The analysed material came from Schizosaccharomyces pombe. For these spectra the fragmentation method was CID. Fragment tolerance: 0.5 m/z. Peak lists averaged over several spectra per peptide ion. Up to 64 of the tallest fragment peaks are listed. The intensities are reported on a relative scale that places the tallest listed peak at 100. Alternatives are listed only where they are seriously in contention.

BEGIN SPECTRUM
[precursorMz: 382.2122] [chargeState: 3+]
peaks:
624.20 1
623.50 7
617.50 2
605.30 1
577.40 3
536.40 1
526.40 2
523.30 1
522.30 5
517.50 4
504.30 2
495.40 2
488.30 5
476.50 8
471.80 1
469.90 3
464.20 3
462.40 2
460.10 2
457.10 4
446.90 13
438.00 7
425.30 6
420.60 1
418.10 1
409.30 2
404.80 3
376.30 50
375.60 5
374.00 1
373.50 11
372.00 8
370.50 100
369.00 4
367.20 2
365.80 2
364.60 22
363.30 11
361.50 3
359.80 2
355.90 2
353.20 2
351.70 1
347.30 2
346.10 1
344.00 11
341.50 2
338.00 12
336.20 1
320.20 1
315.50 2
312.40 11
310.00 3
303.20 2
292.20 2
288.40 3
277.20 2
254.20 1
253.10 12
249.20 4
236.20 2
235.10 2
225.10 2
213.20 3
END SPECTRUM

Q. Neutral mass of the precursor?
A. Evaluating 3 × (m/z − 1.00728) gives 1143.615 Da.

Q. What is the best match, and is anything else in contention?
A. DHGVLPTHLR
Posterior probability: 0.99

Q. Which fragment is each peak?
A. 425.30 y3 +HLR | 526.40 y4 +T | 312.40 y5++ +P | 446.90 y8++ +GVL | 344.00 y9+++ +H | 253.10 b2 +DH | 522.30 b5 +GVL | 376.30 prec-H2O+++ | 523.30 b5 isotope